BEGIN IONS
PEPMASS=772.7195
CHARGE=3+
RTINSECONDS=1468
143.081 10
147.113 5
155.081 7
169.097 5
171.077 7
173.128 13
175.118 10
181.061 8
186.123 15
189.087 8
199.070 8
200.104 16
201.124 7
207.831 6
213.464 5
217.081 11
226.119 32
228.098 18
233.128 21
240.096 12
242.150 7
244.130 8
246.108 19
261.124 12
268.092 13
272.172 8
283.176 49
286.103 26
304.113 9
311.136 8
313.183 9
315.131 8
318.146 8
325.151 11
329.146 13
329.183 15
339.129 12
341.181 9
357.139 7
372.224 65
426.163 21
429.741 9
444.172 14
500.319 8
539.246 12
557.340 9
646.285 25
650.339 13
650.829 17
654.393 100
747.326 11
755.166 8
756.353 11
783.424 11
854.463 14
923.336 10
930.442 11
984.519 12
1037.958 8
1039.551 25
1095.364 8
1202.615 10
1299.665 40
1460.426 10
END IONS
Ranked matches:
1. ESSASIQAAATPYGQAEPGKPQK (very high)
Mods: none
Chemical formula: C99H158N28O36
Theoretical neutral mass: 2315.1394 Da
Precursor mass error: -1.2 ppm
Protein match: Uncharacterized protein (MMYC01_200745, A0A175WGG9)
Species: Madurella mycetomatis
Annotated peaks:
y6: 654.39
y3: 372.22
int. PGK: 283.18
y12: 1299.67
int. PQ: 226.12
b3-H2O: 286.10
y10: 1039.55
int. PYGQAE: 646.29
int. PY-CO: 233.13
int. SSA: 246.11
int. SSA-H2O: 228.10
int. QA: 200.10
int. SIQ: 329.18
int. GK: 186.12
y8: 854.46
b5-H2O: 444.17
y12^2: 650.34
int. SI-CO: 173.13
int. QAE: 329.15
int. PY: 261.12
b2: 217.08
b8-H2O: 756.35
int. AA: 143.08
y11: 1202.62
b3: 304.11
y5: 557.34
int. AATP: 341.18
b2-H2O: 199.07
y4: 500.32
int. QAE-H2O: 311.14
int. AAT: 244.13
a2: 189.09
int. PYG: 318.15
int. SI: 201.12
int. PG: 155.08
b4-H2O: 357.14
y4-NH3^2: 242.15
y1: 147.11

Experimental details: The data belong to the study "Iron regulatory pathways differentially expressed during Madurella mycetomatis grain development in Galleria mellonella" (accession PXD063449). The biological material was derived from Madurella mycetomatis. Mycelia grown 7 days in iron-deplete medium, ground in liquid nitrogen, SDS lysis, FASP tryptic digest; 250 ng peptides on Dionex RSLCnano with Q Exactive, 2 h 13 min gradient, Top15 DDA; Proteome Discoverer search. The sample: strain: MM55; material: mycelia; treatment: iron limitation; time: 7 days; medium: iron-deplete yeast nitrogen base with glucose and glutamine, pH 6.5; extract: SDS lysate, FASP tryptic digest. The protease used was trypsin. Instrument: Q Exactive, HCD.